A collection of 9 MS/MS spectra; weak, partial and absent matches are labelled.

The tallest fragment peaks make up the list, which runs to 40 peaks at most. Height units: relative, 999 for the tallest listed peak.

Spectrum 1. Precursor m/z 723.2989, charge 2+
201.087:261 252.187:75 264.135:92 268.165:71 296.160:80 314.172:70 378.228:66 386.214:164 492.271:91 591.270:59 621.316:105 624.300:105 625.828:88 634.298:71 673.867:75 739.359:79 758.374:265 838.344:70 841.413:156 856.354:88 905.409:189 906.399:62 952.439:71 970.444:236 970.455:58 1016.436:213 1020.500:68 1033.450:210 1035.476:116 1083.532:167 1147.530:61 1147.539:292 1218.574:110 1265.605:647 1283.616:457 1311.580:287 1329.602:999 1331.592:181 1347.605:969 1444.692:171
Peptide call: EAIEM[+15.9949]HENGS[+79.9663]TK[+4.0251], 90%; else EAIEM[+15.9949]HENGST[+79.9663]K[+4.0251], 10%
Share of listed intensity explained: 24%
Protein's organism: Homo sapiens
Precursor neutral mass: 1444.583 Da
Residues the ladder does not order: E1-A2, E4-E7, N8-S10, T11-K12
Marked peaks for the leading candidate: 201.09 [b2]; 252.19 [y2]; 296.16 [b3-H2O]; 314.17 [b3]; 378.23 [y4-H3PO4]; 492.27 [y5-H3PO4]; 621.32 [y6-H3PO4]; 758.37 [y7-H3PO4]; 838.34 [b7-H2O]; 856.35 [b7]; 905.41 [y8-H3PO4]; 906.40 [b8-CH4SO]; 1147.54 [y10-H3PO4]; 1218.57 [y11-H3PO4]

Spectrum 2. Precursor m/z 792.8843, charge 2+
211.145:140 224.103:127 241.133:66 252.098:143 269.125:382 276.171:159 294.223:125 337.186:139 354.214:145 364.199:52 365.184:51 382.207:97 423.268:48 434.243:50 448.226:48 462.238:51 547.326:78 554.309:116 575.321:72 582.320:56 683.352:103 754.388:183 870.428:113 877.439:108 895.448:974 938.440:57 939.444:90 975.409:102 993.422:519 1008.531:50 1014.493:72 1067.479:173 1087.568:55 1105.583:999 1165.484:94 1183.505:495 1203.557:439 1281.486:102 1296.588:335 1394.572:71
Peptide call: NGPLPIPSEGSGFT[+79.9663]K[+4.0251], 60%; else NGPLPIPSEGS[+79.9663]GFTK[+4.0251], 25%
Protein's organism: Homo sapiens
Precursor neutral mass: 1583.754 Da
Marked peaks for the leading candidate: 211.15 [int(PL)]; 241.13 [a3]; 252.10 [b3-NH3]; 269.13 [b3]; 354.21 [a4]; 364.20 [b4-H2O]; 365.18 [b4-NH3]; 382.21 [b4]; 448.23 [y9-H3PO4^2]; 462.24 [b5-NH3]; 575.32 [b6-NH3]; 582.32 [y6-H3PO4]; 895.45 [y9-H3PO4]; 975.41 [y9-H2O]; 993.42 [y9]; 1008.53 [y10-H3PO4]; 1105.58 [y11-H3PO4]; 1203.56 [y11]

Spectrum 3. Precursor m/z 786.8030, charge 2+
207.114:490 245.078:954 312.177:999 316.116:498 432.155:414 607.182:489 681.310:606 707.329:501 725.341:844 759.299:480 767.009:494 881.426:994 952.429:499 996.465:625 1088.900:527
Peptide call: unidentified
Precursor neutral mass: 1571.591 Da

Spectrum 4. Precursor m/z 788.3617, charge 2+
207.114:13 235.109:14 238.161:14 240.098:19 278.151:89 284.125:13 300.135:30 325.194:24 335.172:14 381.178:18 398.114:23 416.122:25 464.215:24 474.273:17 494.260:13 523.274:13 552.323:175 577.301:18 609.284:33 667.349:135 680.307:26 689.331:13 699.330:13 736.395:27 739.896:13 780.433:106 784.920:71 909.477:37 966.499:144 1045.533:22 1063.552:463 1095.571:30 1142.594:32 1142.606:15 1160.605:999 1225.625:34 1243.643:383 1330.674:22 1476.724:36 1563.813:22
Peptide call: FST[+79.9663]PPGELDGGISGR[+6.0201], 98%
Share of listed intensity explained: 83%
Protein's organism: Homo sapiens
Precursor neutral mass: 1574.709 Da
Residues the ladder does not order: F1-S2, G10-I12, G14-R15
Marked peaks: 207.11 [a2]; 235.11 [b2]; 238.16 [y2]; 284.13 [int(PGE)]; 325.19 [y3]; 381.18 [int(PPGE)]; 398.11 [b3-H2O]; 416.12 [b3]; 494.26 [int(PPGEL)]; 523.27 [y11-H2O^2]; 552.32 [y6]; 667.35 [y7]; 780.43 [y8]; 909.48 [y9]; 966.50 [y10]; 1045.53 [y11-H2O]; 1063.55 [y11]; 1142.59 [y12-H2O]; 1160.61 [y12]; 1243.64 [y13-H3PO4]; 1330.67 [y14-H3PO4]

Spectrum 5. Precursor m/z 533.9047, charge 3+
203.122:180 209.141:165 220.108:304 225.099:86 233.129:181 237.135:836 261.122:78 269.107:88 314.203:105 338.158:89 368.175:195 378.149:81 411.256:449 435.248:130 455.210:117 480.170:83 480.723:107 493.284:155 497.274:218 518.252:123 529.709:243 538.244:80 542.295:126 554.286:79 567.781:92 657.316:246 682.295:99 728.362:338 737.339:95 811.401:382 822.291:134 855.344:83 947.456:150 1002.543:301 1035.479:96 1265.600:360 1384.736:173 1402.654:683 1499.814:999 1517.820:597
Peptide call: VHMVSHT[+79.9663]GEMPYK[+4.0251], 95%
Share of listed intensity explained: 52%
Protein's organism: Homo sapiens
Precursor neutral mass: 1598.692 Da
Residues the ladder does not order: V1-H2, V4-S5, H6-T7, G8-E9, Y12-K13
Marked peaks: 209.14 [a2]; 225.10 [int(SH)]; 237.14 [b2]; 269.11 [int(HM)]; 314.20 [y2]; 368.18 [b3]; 411.26 [y3]; 455.21 [int(HMVS)]; 480.72 [b9-H3PO4^2]; 518.25 [y9-H3PO4^2]; 529.71 [b9^2]; 542.30 [y4]; 554.29 [b5]; 567.78 [y10-H3PO4^2]; 682.30 [y11^2]; 728.36 [y6]; 811.40 [y7-H3PO4]; 1035.48 [y9-H3PO4]; 1265.60 [y11-H3PO4]; 1402.65 [y12-H3PO4]

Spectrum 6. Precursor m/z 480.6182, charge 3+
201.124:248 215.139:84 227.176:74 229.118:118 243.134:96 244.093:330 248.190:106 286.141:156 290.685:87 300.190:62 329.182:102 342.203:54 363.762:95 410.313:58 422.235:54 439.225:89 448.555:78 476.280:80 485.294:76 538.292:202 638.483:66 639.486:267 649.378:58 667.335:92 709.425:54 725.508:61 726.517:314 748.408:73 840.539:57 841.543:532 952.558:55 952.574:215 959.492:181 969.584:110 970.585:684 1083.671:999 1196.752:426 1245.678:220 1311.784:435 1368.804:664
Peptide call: AGDLLEDSPK[+4.0251]R[+6.0201]PK[+4.0251], 99%
Share of listed intensity explained: 76%
Protein's organism: Homo sapiens
Precursor neutral mass: 1438.833 Da
Residues the ladder does not order: P9-K10, P12-K13
Marked peaks: 201.12 [int(DL-CO)]; 215.14 [int(LE-CO)]; 227.18 [int(LL)]; 229.12 [int(DL)]; 243.13 [int(LE)]; 244.09 [b3]; 248.19 [y2]; 286.14 [int(GDL)]; 342.20 [int(DLL)]; 363.76 [y6^2]; 410.31 [y3]; 639.49 [y5]; 726.52 [y6]; 841.54 [y7]; 952.57 [y8-H2O]; 970.59 [y8]; 1083.67 [y9]; 1196.75 [y10]; 1311.78 [y11]; 1368.80 [y12]

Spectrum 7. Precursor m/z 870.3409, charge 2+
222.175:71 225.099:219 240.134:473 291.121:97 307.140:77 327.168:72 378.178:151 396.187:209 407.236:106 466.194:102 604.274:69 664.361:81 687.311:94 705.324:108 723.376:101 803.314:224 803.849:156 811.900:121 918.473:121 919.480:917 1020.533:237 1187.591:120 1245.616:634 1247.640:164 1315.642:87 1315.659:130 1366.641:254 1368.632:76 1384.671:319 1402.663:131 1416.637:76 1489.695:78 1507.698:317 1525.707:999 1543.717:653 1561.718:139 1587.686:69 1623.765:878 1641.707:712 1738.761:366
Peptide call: HSNS[+79.9663]S[+79.9663]SGSLTNTPER[+6.0201], 10%; else HSNS[+79.9663]SSGS[+79.9663]LTNTPER[+6.0201], 10%; else HSNS[+79.9663]SS[+79.9663]GSLTNTPER[+6.0201], 10%; else HSNSS[+79.9663]S[+79.9663]GSLTNTPER[+6.0201], 10%
Precursor neutral mass: 1738.667 Da
Marked peaks for the leading candidate: 225.10 [b2]; 407.24 [y3]; 723.38 [y6]

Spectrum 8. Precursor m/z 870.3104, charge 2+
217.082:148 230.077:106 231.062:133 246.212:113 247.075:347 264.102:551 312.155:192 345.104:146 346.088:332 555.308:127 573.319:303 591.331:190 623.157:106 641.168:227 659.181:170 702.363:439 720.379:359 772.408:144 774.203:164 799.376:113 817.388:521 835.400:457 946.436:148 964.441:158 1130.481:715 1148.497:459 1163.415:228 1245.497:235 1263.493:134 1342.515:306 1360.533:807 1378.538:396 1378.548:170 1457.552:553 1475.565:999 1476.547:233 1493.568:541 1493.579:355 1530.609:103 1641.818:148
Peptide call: ESLK[+4.0251]EEDES[+79.9663]DDDNM, 99%
Share of listed intensity explained: 41%
Protein's organism: Homo sapiens
Precursor neutral mass: 1738.606 Da
Residues the ladder does not order: E1-S2, L3-E5, S9-D12, N13-M14
Marked peaks: 217.08 [b2]; 247.08 [y2-NH3]; 264.10 [y2]; 312.16 [b3-H2O]; 345.10 [int(DDN)]; 346.09 [int(DDD)]; 573.32 [b5-H2O]; 591.33 [b5]; 702.36 [b6-H2O]; 720.38 [b6]; 817.39 [b7-H2O]; 835.40 [b7]; 946.44 [b8-H2O]; 964.44 [b8]; 1148.50 [b10-H3PO4]; 1378.55 [b12-H3PO4]

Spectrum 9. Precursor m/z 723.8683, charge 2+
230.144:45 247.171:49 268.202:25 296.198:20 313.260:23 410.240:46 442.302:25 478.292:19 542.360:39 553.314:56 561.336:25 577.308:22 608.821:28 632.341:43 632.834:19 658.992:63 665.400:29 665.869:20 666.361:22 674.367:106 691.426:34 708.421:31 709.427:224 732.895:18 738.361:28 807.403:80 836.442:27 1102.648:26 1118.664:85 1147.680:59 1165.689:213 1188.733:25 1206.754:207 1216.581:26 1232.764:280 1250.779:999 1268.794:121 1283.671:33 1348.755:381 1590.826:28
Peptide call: LS[+79.9663]INK[+4.0251]PTS[+79.9663]ER[+6.0201]K[+4.0251], 55%; else LS[+79.9663]INK[+4.0251]PT[+79.9663]SER[+6.0201]K[+4.0251], 35%
Protein's organism: Homo sapiens
Precursor neutral mass: 1445.722 Da
Marked peaks for the leading candidate: 296.20 [b3-H3PO4]; 313.26 [y2]; 410.24 [b4-H3PO4]; 442.30 [y3]; 478.29 [y8-H3PO4^2]; 542.36 [b5-H3PO4]; 709.43 [y6-H3PO4]; 807.40 [y6]

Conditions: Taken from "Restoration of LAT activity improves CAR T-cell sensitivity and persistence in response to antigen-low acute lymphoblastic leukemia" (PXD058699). The sample is from Homo sapiens. The study asks why CD22BBz CAR T-cells respond poorly to antigen-low leukemia, using SILAC phosphoproteomics. CD22BBz CAR Jurkat cells were co-incubated for 15 minutes with NALM6 cells expressing wild-type or low CD22. Heavy and light CAR-Jurkat cells were mixed per replicate, with label-flip in two of four replicates. The enzyme used for digestion was trypsin. Recorded on Q Exactive HF-X. Fragment m/z values are singly charged equivalents where a charge could be assigned, and as recorded otherwise.